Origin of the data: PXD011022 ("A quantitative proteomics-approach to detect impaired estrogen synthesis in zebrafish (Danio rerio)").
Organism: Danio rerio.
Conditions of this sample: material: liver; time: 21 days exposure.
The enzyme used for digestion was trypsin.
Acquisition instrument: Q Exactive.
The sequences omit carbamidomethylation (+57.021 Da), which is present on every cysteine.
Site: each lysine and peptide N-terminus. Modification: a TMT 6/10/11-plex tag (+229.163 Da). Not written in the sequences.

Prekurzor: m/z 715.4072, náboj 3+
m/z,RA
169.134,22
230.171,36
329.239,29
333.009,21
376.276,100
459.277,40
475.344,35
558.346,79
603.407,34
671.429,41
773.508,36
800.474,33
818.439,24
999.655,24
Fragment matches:
mz,ion
230.171,intact tag
376.276,y1
459.277,b3
475.344,y2
558.346,b4
603.407,y3
671.429,b5
773.508,y5
800.474,b6
Leading candidate: GATVIENCPVTGIQVK - 99%
Theoretical neutral mass: 2143.2077 Da
Error: -3.7 ppm
Cleavages seen: 8 of 15
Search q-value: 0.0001
Protein match: Sarcosine dehydrogenase, mitochondrial (sardh, F1Q5K3)
Protein positions: 225-240
Species: Danio rerio
Measured neutral mass: 2143.200 Da
Order not fixed by the main ion series: G1-T3, N7-T11, G12-I13